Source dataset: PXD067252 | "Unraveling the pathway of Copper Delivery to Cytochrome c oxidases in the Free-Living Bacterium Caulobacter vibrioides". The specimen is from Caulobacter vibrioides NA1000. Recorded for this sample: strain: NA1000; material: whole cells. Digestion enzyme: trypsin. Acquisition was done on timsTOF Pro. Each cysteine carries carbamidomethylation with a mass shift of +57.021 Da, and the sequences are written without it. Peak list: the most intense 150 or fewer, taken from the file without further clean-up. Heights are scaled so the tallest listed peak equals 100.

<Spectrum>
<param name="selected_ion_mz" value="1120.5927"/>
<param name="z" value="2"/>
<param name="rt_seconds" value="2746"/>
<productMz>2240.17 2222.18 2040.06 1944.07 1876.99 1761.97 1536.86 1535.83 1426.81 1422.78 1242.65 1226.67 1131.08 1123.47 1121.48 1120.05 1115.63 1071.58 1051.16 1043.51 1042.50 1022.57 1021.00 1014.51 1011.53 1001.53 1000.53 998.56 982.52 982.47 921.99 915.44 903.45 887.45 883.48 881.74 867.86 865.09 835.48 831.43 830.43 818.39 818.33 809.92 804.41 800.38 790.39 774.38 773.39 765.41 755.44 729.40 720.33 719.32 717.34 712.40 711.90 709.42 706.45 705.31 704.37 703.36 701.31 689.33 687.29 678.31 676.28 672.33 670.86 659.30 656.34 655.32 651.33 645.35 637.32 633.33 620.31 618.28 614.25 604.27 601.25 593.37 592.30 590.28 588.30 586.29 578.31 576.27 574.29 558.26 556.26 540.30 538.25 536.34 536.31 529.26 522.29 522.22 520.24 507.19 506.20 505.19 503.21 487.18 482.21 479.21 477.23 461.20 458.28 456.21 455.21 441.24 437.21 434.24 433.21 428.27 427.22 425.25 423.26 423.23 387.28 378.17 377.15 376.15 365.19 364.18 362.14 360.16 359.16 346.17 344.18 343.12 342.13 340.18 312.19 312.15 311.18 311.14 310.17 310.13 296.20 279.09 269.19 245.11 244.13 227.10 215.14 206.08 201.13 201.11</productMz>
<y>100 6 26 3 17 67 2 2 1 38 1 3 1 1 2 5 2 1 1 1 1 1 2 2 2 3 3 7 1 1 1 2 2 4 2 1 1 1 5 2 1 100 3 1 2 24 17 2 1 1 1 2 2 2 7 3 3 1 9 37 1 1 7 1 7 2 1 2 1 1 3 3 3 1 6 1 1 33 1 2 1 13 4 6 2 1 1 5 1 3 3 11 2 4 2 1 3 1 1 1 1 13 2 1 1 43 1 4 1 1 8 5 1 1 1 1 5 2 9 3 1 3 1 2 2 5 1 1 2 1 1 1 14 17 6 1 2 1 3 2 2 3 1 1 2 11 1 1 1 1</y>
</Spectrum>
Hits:
* TVYDPEIPVDIYELGLIYK (prob. 0.99)
Calculated mass: 2239.1664 Da | Share of listed intensity explained: 74% | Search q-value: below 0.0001 | Taxon: Caulobacter vibrioides | Neutral mass: 2239.171 Da | Residues whose order the peaks leave open: T1-V2, D10-I11, Y18-K19
Annotation: b(2) at 201.13, internal PE at 227.10, internal YD at 279.09, y(2) at 310.17, internal PVD at 312.15, internal PEI at 340.18, internal DPE at 342.13, b(3)-H2O at 346.17, b(3) at 364.18, b(3) 13C at 365.19, internal YDP at 376.15, internal YDP 13C at 377.15, internal VYD at 378.17, y(3) at 423.26, internal DPEI at 455.21, b(4)-H2O at 461.20, b(4) at 479.21, internal YDPE at 505.19, internal PEIPV at 536.31, y(4) at 536.34, b(5)-H2O at 558.26, b(5) at 576.27, internal PVDIY at 588.30, y(5) at 593.37, internal PEIPVD at 651.33, b(6)-H2O at 687.29, b(6) at 705.31, y(6) at 706.45, y(12)++ at 711.90, y(12)++ 13C at 712.40, internal PVDIYE at 717.34, a(7) at 790.39, b(7)-H2O at 800.38, b(7) at 818.39, y(7) at 835.48, a(8) at 887.45, b(8) at 915.44, y(8) at 998.56, y(17)-H2O++ at 1011.53, b(9) at 1014.51, y(10) at 1226.67, y(12) at 1422.78, y(15) at 1761.97, y(16) at 1876.99, y(17) at 2040.06, precursor at 2240.17